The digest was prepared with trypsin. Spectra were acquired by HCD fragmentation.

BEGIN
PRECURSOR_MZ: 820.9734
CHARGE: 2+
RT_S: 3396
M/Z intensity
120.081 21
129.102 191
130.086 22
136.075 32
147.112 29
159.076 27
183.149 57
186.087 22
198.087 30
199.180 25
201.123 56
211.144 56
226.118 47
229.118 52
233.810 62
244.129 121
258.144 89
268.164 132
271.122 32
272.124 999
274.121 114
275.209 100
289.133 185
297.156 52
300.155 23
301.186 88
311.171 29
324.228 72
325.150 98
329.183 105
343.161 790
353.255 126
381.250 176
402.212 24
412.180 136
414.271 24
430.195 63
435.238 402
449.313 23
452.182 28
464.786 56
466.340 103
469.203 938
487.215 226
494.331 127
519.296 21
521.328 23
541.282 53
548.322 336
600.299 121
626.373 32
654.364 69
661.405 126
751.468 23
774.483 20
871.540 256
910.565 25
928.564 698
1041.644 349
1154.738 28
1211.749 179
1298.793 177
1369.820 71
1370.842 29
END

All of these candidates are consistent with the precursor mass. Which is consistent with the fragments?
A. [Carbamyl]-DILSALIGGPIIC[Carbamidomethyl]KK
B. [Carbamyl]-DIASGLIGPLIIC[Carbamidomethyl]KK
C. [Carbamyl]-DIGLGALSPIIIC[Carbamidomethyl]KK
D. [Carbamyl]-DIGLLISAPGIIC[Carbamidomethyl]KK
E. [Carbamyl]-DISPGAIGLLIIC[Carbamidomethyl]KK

Choose B, [Carbamyl]-DIASGLIGPLIIC[Carbamidomethyl]KK. Series b and y, matched ions: 7 for A, 20 for B, 9 for C, 7 for D and 8 for E.

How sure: confident, 99%
Annotated peaks: b2 272.124; b5-H2O 469.203; b3 343.161; y8 928.564; y3 435.238; y9 1041.644; y4 548.322; y7 871.540; b5 487.215; y1-H2O 129.102; internal-C[Carbamidomethyl]K 289.133; y11 1211.749; y12 1298.793; internal-LIGP 381.250; b4-H2O 412.180; internal-IGP 268.164; y5 661.405; b6 600.299; a2 244.129; internal-IC[Carbamidomethyl] 274.121; internal-IASG 329.183; y2 275.209; b3-H2O 325.150; internal-SGL 258.144; internal-PLI 324.228; y13 1369.820; b4 430.195; internal-PL-CO 183.149; internal-PL 211.144; y8(2+) 464.786; y1 147.112; y10 1154.738; internal-AS 159.076; y9(2+) 521.328; y1-NH3 130.086; y6 774.483